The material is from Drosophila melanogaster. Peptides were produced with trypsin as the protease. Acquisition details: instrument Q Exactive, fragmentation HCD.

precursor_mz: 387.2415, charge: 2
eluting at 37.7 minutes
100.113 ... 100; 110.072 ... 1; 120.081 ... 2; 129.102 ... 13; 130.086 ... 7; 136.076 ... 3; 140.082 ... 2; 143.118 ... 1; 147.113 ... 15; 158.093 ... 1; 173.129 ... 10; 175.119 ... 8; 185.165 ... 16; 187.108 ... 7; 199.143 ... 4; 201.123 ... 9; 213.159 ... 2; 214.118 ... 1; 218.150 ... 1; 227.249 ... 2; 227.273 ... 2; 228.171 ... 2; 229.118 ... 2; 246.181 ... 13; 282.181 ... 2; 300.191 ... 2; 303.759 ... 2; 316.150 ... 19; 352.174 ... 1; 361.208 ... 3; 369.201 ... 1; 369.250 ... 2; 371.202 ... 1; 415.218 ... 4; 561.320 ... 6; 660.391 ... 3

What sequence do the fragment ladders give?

With a charge of 2+, the precursor at m/z 387.2415 amounts to 772.468 Da as a neutral molecule.

The y series goes from the C-terminus, and its starting value is water plus a proton (19.018):
y1 147.113: +128.095 = K
y2 246.181: +99.068 = V
y3 361.208: +115.027 = D
y5 561.320: +200.112 = a gap (could be L/I + S, or T + V, in either order)
y6 660.391: +99.071 = V
Remainder from the last y ion to MH+: 113.08 = L/I

b ladder as read from the N-terminus, with a proton (1.007) as the base:
b2 213.159: +212.152 = a gap (could be L/I + V, in either order)
b3 300.191: +87.032 = S

Given the precursor mass, the b ion at 300.191 and the y ion at 361.208 break bonds that are 113.08 apart: L/I

The peptide assignment is IVSLDVK, for which the calculated mass is 772.469 Da. Caveat: nothing in these steps tells L from I.

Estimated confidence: 0.99
Matched peaks: 129.102 [y1-H2O], 130.086 [y1-NH3], 147.113 [y1], 185.165 [a2], 213.159 [b2], 228.171 [y2-H2O], 246.181 [y2], 282.181 [b3-H2O], 300.191 [b3], 316.150 [int SLD], 361.208 [y3], 415.218 [int VSLD], 561.320 [y5], 660.391 [y6]